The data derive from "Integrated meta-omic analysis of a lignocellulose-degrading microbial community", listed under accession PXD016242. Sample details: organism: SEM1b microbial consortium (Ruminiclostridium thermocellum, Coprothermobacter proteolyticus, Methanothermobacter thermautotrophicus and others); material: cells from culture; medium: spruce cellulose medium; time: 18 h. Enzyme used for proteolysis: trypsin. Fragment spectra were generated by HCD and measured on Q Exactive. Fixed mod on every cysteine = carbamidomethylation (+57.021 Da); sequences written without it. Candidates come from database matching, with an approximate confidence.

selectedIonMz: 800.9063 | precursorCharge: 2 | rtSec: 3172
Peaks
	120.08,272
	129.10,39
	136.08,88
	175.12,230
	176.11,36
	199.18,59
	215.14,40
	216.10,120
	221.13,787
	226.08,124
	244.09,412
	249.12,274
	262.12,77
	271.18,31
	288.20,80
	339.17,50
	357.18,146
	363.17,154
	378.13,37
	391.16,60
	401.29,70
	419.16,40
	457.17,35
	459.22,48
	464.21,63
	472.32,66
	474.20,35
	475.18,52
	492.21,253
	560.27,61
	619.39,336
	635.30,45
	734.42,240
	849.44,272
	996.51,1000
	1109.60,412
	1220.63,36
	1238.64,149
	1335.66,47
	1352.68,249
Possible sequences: {"TFNEIFDDFALIR": "99%"}
PTMs: none | Monoisotopic mass: 1599.7933 Da | Error: +3.0 ppm | Bonds covered: 11 of 12 | Protein match: CRISPR-associated RAMP protein Csx10 (Cthe_2053, A3DH31) | Precursor neutral mass: 1599.798 Da | Order not shown by the fragments: T1-F2
Labelled peaks:
175.12 y1 +R
288.20 y2 +I
401.29 y3 +L
472.32 y4 +A
619.39 y5 +F
734.42 y6 +D
849.44 y7 +D
996.51 y8 +F
1109.60 y9 +I
1238.64 y10 +E
1352.68 y11 +N
249.12 b2 +TF
363.17 b3 +N
492.21 b4 +E
271.18 y2-NH3
1220.63 y10-H2O
1335.66 y11-NH3
474.20 b4-H2O
475.18 b4-NH3
221.13 a2
464.21 a4
216.10 int. NE-CO
226.08 int. NE-H2O
244.09 int. NE
262.12 int. FN
339.17 int. NEI-H2O
357.18 int. NEI
378.13 int. FDD
391.16 int. FNE
120.08 immonium F